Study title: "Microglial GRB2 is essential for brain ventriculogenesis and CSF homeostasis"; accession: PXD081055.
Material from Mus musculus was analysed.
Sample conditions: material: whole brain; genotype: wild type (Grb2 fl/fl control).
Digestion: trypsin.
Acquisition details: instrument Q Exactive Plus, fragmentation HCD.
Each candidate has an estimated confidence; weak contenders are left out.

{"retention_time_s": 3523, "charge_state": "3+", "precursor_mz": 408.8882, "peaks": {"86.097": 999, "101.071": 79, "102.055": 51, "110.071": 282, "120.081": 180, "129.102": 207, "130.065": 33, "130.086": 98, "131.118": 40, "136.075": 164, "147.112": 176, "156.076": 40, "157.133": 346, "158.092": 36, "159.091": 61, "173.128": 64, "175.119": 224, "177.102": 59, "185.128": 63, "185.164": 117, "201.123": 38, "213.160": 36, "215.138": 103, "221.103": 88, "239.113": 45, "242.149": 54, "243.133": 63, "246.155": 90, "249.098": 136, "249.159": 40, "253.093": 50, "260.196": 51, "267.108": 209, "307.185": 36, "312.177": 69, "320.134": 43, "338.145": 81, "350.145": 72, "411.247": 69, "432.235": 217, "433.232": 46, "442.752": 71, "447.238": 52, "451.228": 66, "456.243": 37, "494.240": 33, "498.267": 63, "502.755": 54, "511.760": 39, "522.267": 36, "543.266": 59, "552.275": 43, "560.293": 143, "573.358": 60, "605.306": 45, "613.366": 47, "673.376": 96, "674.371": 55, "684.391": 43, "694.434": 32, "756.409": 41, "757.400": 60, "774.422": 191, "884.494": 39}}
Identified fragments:
- 86.097: Imm-L/I
- 101.071: Imm-Q
- 102.055: Imm-E
- 110.071: Imm-H
- 157.133: a2
- 158.092: y1-NH3
- 159.091: Imm-W
- 175.119: y1
- 185.128: b2
- 215.138: internal TL
- 221.103: internal HT-H2O
- 239.113: internal HT
- 242.149: internal LQ
- 243.133: internal IE
- 246.155: y2
- 249.098: internal EH-H2O
- 267.108: internal EH
- 432.235: y3
- 447.238: y7-H2O 2+
- 451.228: b4
- 456.243: y7 2+
- 511.760: y8-H2O 2+
- 543.266: y4-NH3
- 552.275: b5
- 560.293: y4
- 673.376: y5
- 756.409: y6-H2O
- 757.400: y6-NH3
- 774.422: y6
Leading candidate: AIEHTLQWAR (85%) or AIEHTIQWAR (10%)
Modified residues: none
Theoretical neutral mass: 1223.6411 Da
Precursor error: +1.4 ppm
Intensity explained: 62%
Observed mass: 1223.643 Da